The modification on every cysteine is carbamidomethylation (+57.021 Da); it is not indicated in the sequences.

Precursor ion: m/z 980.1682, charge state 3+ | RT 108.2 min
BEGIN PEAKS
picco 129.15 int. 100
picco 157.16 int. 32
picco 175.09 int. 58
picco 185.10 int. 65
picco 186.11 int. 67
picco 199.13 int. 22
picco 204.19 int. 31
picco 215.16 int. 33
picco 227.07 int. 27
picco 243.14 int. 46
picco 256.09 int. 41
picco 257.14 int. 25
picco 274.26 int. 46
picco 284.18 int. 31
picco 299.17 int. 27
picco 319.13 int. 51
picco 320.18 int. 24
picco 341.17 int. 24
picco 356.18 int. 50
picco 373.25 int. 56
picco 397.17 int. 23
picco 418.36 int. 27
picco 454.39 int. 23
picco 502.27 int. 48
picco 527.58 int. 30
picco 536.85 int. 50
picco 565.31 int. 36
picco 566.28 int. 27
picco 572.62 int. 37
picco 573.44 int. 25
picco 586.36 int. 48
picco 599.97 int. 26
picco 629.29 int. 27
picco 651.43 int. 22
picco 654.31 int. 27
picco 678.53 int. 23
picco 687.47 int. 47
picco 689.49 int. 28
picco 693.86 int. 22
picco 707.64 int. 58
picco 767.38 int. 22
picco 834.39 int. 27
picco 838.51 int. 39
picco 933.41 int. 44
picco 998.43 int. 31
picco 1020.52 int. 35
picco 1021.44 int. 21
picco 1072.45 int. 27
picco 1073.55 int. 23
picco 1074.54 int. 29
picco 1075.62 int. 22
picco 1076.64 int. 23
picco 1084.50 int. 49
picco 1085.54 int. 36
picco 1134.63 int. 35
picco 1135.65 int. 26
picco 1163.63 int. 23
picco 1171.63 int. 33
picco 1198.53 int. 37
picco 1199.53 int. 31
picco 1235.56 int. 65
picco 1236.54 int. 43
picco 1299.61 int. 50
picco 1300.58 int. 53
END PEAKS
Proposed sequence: LGKPEELASM[+15.9949]VIELITNSYM[+15.9949]NAEVVR
Match confidence: very high, 99%
Molecular formula: C127H212N32O43S2; Explained intensity: 41%; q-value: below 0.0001; Precursor neutral mass: 2937.483 Da; Residues whose order the peaks leave open: L1-K3, S9-M10, I12-E13, S18-Y19, N21-A22
Annotation:
BEGIN PEAKS
picco 129.15 int. 100 ?
picco 157.16 int. 32 y1-18
picco 175.09 int. 58 y1
picco 185.10 int. 65 ?
picco 186.11 int. 67 ?
picco 199.13 int. 22 b4^2
picco 204.19 int. 31 ?
picco 215.16 int. 33 ?
picco 227.07 int. 27 ?
picco 243.14 int. 46 ?
picco 256.09 int. 41 y2-18
picco 257.14 int. 25 ?
picco 274.26 int. 46 y2
picco 284.18 int. 31 ?
picco 299.17 int. 27 b3
picco 319.13 int. 51 ?
picco 320.18 int. 24 ?
picco 341.17 int. 24 ?
picco 356.18 int. 50 ?
picco 373.25 int. 56 y3
picco 397.17 int. 23 ?
picco 418.36 int. 27 ?
picco 454.39 int. 23 ?
picco 502.27 int. 48 y4
picco 527.58 int. 30 ?
picco 536.85 int. 50 b10^2
picco 565.31 int. 36 ?
picco 566.28 int. 27 ?
picco 572.62 int. 37 ?
picco 573.44 int. 25 ?
picco 586.36 int. 48 b11^2
picco 599.97 int. 26 y10^2
picco 629.29 int. 27 ?
picco 651.43 int. 22 ?
picco 654.31 int. 27 b6
picco 678.53 int. 23 ?
picco 687.47 int. 47 y6
picco 689.49 int. 28 ?
picco 693.86 int. 22 ?
picco 707.64 int. 58 b13^2
picco 767.38 int. 22 b7
picco 834.39 int. 27 y7
picco 838.51 int. 39 b8
picco 933.41 int. 44 ?
picco 998.43 int. 31 ?
picco 1020.52 int. 35 ?
picco 1021.44 int. 21 ?
picco 1072.45 int. 27 b10
picco 1073.55 int. 23 b10 13C
picco 1074.54 int. 29 ?
picco 1075.62 int. 22 ?
picco 1076.64 int. 23 ?
picco 1084.50 int. 49 y9
picco 1085.54 int. 36 y9 13C
picco 1134.63 int. 35 ?
picco 1135.65 int. 26 ?
picco 1163.63 int. 23 ?
picco 1171.63 int. 33 b11
picco 1198.53 int. 37 y10
picco 1199.53 int. 31 y10 13C
picco 1235.56 int. 65 ?
picco 1236.54 int. 43 ?
picco 1299.61 int. 50 y11
picco 1300.58 int. 53 ?
END PEAKS

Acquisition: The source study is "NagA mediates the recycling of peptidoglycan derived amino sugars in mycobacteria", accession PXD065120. Species sampled: Mycolicibacterium smegmatis. Sample details: material: whole cells; medium: Middlebrook 7H9; time: mid-exponential phase (OD600 0.8); genotype: nagA deletion mutant. Digestion was done with trypsin. Instrument of acquisition: Orbitrap Fusion. Fragments were measured at unit resolution, so match them within 0.5 m/z.